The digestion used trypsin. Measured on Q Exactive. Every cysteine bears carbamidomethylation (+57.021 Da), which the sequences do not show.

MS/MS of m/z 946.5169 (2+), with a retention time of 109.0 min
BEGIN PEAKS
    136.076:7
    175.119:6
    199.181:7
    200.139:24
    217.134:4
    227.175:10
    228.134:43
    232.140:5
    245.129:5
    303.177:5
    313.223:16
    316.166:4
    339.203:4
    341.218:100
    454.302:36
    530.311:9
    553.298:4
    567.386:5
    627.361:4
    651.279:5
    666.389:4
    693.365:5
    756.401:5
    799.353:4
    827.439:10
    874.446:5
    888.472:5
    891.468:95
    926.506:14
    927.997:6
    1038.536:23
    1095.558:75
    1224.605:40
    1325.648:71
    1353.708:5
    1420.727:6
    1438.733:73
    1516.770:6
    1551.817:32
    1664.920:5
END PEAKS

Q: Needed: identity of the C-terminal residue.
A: Residue: arginine (R).

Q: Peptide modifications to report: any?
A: No modifications to list.

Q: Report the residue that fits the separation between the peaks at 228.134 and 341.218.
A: That is a gap of 113.084, so it matches leucine or isoleucine (L/I) (residue mass 113.084).

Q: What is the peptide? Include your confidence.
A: NLLILTEGFPTYGGLAGR
Match probability: 99%

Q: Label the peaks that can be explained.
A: 136.076 = Y immonium, 175.119 = y1, 199.181 = LL-CO internal, 200.139 = a2, 217.134 = FP-CO internal, 227.175 = LL internal, 228.134 = b2, 232.140 = y2, 245.129 = FP internal, 303.177 = y3, 313.223 = a3, 341.218 = b3, 454.302 = b4, 567.386 = b5, 693.365 = y7, 874.446 = y9-NH3, 891.468 = y9, 1038.536 = y10, 1095.558 = y11, 1224.605 = y12, 1325.648 = y13, 1420.727 = y14-H2O, 1438.733 = y14, 1551.817 = y15